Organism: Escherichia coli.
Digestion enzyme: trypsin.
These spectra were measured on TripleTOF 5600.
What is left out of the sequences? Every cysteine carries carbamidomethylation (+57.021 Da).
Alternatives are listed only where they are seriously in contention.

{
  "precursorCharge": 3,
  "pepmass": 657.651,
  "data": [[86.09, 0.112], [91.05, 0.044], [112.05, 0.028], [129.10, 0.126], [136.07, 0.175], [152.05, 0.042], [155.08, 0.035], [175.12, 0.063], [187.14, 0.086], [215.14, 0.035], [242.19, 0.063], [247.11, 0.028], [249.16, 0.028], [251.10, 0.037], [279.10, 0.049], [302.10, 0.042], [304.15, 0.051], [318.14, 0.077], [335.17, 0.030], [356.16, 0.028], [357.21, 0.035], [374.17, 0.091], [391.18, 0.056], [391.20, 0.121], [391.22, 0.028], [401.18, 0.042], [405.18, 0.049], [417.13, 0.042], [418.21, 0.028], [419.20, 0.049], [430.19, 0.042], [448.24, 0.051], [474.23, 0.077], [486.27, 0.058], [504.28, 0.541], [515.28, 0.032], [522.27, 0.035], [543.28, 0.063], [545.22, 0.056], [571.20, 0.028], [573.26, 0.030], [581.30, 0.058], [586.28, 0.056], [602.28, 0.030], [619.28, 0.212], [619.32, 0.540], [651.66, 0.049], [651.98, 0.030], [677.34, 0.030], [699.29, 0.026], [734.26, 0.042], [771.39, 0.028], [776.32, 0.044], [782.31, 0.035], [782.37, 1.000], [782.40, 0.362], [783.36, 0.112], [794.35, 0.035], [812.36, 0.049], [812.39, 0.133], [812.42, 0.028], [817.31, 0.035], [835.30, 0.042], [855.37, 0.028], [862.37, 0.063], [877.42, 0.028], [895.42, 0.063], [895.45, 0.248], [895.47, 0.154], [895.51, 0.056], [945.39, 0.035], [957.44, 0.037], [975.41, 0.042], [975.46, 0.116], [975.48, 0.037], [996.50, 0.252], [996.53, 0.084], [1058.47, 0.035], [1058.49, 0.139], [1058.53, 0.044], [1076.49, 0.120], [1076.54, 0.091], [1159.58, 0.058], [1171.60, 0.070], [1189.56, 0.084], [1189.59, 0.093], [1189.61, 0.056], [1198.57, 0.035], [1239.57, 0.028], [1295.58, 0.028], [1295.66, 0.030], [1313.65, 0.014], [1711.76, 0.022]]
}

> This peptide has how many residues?
It contains 17 residues.

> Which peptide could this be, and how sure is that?
LKDGEDPGYTLYDLSER 99%

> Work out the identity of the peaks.
y1 175.12
y3 391.20
y4 504.28
y5 619.32
y6 782.37
y7 895.45
y8 996.50
y9 1159.58
y11 1313.65
b2 242.19
b3 357.21
b5 543.28
b8 812.39
b9 975.46
b10 1076.49
b11 1189.56
y3-NH3 374.17
y4-H2O 486.27
y5-NH3 602.28
y10-H2O 1198.57
y15-H2O 1711.76
b9-H2O 957.44
b10-H2O 1058.47
b11-H2O^2+ 586.28
a5 515.28
precursor-H2O^3+ 651.66
precursor-NH3^3+ 651.98
int. PG 155.08
int. YD-CO 251.10
int. YD 279.10
int. DGE 302.10
int. DGED 417.13
int. KDGE 430.19
L/I immonium 86.09
Y immonium 136.07

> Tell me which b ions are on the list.
b2, b3, b5, b8, b9, b10 and b11.

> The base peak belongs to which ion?
What appears at m/z 782.37 is y6, namely the last 6 residues (YDLSER), charge 1+.